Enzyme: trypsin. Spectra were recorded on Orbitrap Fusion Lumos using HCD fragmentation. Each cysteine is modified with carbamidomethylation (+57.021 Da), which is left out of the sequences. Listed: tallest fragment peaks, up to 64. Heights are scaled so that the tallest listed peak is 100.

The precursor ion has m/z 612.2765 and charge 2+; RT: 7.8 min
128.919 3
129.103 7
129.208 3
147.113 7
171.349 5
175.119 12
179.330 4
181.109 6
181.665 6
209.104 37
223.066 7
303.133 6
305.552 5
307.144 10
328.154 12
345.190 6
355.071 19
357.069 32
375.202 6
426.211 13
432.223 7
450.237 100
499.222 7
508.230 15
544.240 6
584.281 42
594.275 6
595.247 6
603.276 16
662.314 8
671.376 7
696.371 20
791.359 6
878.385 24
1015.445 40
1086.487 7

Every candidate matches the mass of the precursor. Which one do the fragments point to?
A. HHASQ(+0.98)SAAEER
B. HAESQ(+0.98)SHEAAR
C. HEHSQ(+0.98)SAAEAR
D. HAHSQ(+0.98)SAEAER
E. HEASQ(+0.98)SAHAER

D: HAHSQ(+0.98)SAEAER. A count of matched b and y ions gives 5 for A, 5 for B, 3 for C, 9 for D and 3 for E.

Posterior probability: 99%
Fragment matches: y1 175.119; y3 375.202; y6 662.314; y7 791.359; y8 878.385; y9 1015.445; y9 2+ 508.230; y10 1086.487; b2 209.104; y9-H2O 2+ 499.222; b3-H2O 328.154; a2 181.109; parent-H2O 2+ 603.276